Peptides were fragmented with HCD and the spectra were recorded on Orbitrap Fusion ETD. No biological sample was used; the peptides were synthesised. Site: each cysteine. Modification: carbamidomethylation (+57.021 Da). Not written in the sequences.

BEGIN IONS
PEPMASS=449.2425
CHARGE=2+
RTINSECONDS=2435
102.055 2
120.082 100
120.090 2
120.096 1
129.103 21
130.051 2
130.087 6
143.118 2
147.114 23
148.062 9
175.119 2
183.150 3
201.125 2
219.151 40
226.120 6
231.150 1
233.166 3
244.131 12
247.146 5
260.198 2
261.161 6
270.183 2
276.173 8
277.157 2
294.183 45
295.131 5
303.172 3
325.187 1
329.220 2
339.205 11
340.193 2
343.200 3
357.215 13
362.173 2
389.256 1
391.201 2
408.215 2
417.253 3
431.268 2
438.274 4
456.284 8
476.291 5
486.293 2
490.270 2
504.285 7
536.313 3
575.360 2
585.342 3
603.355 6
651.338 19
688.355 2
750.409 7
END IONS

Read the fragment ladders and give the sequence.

The precursor sits at m/z 449.2425 with charge 2+, so the neutral mass is 896.470 Da.

y ladder (C-terminus first), start = water + proton (19.018):
y1 148.062: +129.044 = E
y2 295.131: +147.069 = F
y3 408.215: +113.084 = L/I
y4 536.313: +128.098 = K
y5 651.338: +115.025 = D
Last y ion to whole peptide (MH+): 246.14 = a mass that would fit F + V

Series: b; read from: N-terminus; start: a proton (1.007):
b2 247.146: +246.139 = a mass that would fit F + V
b3 362.173: +115.027 = D
b4 490.270: +128.097 = K
b5 603.355: +113.085 = L/I
MH+ minus water minus the last b ion: 276.11 = a mass that would fit E + F

From these steps alone: <gap 246.139>DKLFE. Any L could be I.

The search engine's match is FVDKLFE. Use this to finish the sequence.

The gap of 246.139 is FV, calculated 246.137.
Its calculated mass is 896.464 Da, and the precursor gives 896.470.

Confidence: confident
Annotation: imm E (102.055); imm F (120.082); y1-H2O (130.051); y1 (148.062); a2 (219.151); int. LF-CO (233.166); int. DK (244.131); b2 (247.146); int. LF (261.161); y2 (295.131); int. VDK (343.200); int. DKL (357.215); b3 (362.173); int. KLF (389.256); y3 (408.215); int. VDKL (456.284); b4 (490.270); int. DKLF (504.285); y4 (536.313); a5 (575.360); b5-H2O (585.342); b5 (603.355); y5 (651.338)